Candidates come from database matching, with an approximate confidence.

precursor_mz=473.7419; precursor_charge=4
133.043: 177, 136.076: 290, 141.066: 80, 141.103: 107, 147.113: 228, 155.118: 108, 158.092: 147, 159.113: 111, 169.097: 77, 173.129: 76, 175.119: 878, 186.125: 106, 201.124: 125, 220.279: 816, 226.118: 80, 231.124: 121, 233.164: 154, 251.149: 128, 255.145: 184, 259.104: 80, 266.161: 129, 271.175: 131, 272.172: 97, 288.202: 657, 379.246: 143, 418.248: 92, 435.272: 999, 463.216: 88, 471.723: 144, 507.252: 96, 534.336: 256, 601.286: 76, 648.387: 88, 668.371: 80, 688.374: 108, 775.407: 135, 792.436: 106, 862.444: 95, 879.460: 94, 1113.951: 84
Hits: {"KHISTTC[Carbamidomethyl]NASSGNVFLR": 0.99}
Modifications: carbamidomethylation on C7; Calculated monoisotopic mass: 1890.9370 Da; Precursor mass error: +0.8 ppm; Bonds covered: 11 of 16; Protein's organism: Plasmodium falciparum; Measured neutral mass: 1890.938 Da
Assigned peaks:
- 175.119: y1
- 288.202: y2
- 435.272: y3
- 534.336: y4
- 648.387: y5
- 792.436: y7
- 879.460: y8
- 266.161: b2
- 379.246: b3
- 668.371: b6
- 471.723: b8^2+
- 507.252: b9^2+
- 158.092: y1-NH3
- 271.175: y2-NH3
- 418.248: y3-NH3
- 688.374: y6-NH3
- 775.407: y7-NH3
- 862.444: y8-NH3
- 463.216: b8-NH3^2+
- 173.129: internal IS-CO
- 201.124: internal IS
- 251.149: internal HI
- 259.104: internal SGN
- 133.043: imm(C(cam))

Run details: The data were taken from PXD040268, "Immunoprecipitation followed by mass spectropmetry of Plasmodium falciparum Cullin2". The sample comes from Plasmodium falciparum 3D7. Proteins were proteolysed with trypsin. Fragmentation by HCD; spectra measured on Q Exactive HF.